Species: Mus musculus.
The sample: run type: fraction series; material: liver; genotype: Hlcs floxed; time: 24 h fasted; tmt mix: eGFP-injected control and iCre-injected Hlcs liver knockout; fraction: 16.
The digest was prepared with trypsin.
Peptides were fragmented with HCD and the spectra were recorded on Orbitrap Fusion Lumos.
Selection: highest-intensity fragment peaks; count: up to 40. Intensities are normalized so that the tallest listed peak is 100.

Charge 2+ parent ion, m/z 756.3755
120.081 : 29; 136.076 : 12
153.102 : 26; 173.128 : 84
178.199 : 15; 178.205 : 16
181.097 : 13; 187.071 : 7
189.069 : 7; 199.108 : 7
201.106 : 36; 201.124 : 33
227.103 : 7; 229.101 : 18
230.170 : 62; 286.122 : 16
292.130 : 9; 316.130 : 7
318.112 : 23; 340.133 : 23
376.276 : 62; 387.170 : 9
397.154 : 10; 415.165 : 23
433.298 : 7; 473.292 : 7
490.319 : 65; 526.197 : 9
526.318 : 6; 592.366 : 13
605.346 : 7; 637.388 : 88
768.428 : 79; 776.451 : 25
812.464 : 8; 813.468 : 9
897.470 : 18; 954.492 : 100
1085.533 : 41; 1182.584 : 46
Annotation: 376.276 [y1 +K(tmt)]; 490.319 [y2 +N]; 637.388 [y3 +F]; 768.428 [y4 +M]; 897.470 [y5 +E]; 954.492 [y6 +G]; 1085.533 [y7 +M]; 1182.584 [y8 +P]; 201.124 [b2 +TV]; 473.292 [y2-NH3]; 173.128 [a2]; 187.071 [int GE]; 189.069 [int MG]; 199.108 [int EP-CO]; 201.106 [int PM-CO]; 227.103 [int EP]; 229.101 [int PM]; 286.122 [int PMG]; 318.112 [int MGE]; 415.165 [int EPMG]; 120.081 [imm. F]; 230.170 [whole tag]
Proposed sequence: TVEPMGEMFNK(tmt)
Conf.: 0.99
Close rivals: nothing close
PTMs: a TMT 6/10/11-plex tag on K11
Molecular formula: C63[13C]4H107N14[15N]O20S2
Protein's organism: Mus musculus
Neutral mass: 1510.736 Da
Order taken from the database: T1-V2